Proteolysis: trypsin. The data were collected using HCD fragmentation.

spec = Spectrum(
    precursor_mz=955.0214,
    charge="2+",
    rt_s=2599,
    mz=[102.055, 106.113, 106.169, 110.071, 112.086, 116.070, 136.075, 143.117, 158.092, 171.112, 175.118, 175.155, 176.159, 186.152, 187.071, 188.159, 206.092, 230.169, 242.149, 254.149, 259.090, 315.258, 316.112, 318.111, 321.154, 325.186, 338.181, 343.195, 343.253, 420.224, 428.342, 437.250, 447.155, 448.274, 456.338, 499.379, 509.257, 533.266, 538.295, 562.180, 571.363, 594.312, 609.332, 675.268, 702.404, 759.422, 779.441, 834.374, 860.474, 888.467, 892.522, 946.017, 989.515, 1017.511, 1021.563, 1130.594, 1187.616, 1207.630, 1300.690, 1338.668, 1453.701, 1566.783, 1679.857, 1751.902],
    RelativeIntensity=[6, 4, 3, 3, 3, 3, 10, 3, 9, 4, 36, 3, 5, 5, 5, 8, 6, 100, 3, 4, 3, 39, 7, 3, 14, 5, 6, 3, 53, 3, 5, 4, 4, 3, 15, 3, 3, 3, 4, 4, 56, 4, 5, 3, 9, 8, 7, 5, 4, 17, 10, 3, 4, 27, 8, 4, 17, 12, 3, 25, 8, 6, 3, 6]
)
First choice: (+229.16)-LIDMGEEIGLATVYR 0.99
Mods: a TMT 6/10/11-plex tag on the N-terminus
Formula: C82[13C]4H142N19[15N]O26S
Mass error: +2.8 ppm
Backbone bonds with an ion: 14 of 14
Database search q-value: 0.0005
Observed mass: 1908.028 Da
Residues whose order the peaks leave open: none
Peaks accounted for: {"cleaved tag": 230.169, "b3": 571.363, "b1": 343.253, "a1": 315.258, "y1": 175.118, "b7": 1017.511, "y12": 1338.668, "b9": 1187.616, "b6": 888.467, "b2": 456.338, "y2-NH3": 321.154, "y11": 1207.630, "y8": 892.522, "imm(Y)": 136.075, "b4": 702.404, "y1-NH3": 158.092, "b5": 759.422, "y13": 1453.701, "y9": 1021.563, "y7": 779.441, "int GEE": 316.112, "y14": 1566.783, "y2": 338.181, "imm(E)": 102.055, "a2": 428.342, "int GE": 187.071, "y5": 609.332, "b8": 1130.594, "y4": 538.295, "a6": 860.474, "y3": 437.250, "a7": 989.515, "int IG": 171.112, "int MGEE": 447.155, "int IG-CO": 143.117, "imm(R-NH3)": 112.086, "int MGE": 318.111, "int EE": 259.090, "y3-NH3": 420.224, "int GLAT": 343.195, "p-H2O++": 946.017, "b10": 1300.690, "int GLA": 242.149}